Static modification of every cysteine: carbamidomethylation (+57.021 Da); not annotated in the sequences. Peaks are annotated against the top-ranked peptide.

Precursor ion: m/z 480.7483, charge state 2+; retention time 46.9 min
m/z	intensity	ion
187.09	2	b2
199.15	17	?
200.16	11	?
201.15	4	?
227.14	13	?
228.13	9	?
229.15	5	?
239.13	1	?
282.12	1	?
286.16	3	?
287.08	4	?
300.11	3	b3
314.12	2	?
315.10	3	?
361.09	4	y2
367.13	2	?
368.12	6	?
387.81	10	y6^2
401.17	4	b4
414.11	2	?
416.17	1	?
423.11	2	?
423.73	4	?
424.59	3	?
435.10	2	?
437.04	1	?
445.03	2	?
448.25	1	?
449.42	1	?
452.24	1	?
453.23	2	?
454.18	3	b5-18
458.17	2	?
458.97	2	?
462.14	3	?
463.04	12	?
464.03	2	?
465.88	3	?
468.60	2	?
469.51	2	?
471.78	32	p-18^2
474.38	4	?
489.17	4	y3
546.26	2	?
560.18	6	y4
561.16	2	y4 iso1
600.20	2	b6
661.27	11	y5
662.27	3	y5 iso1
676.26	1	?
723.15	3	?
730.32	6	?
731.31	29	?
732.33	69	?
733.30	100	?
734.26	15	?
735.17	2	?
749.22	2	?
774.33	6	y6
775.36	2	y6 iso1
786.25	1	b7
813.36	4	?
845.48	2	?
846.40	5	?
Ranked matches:
  GELTAQWR [probable]
Modifications: none
Chemical formula: C42H65N13O13
Bonds covered: 6 of 7
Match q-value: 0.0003
From protein: Type I restriction enzyme EcoKI specificity subunit (hsdS, P05719)
Position in protein: 420-427
Precursor neutral mass: 959.482 Da
Order not shown by the fragments: G1-E2

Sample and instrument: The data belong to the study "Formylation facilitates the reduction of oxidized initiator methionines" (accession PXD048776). The sample under study is from Escherichia coli. The sample: method: C18 nanoLC, Orbitrap Fusion Lumos, positive mode, DDA CID. Digestion: trypsin. The spectra were recorded with CID fragmentation. Fragments were measured at unit resolution, so match them within 0.5 m/z.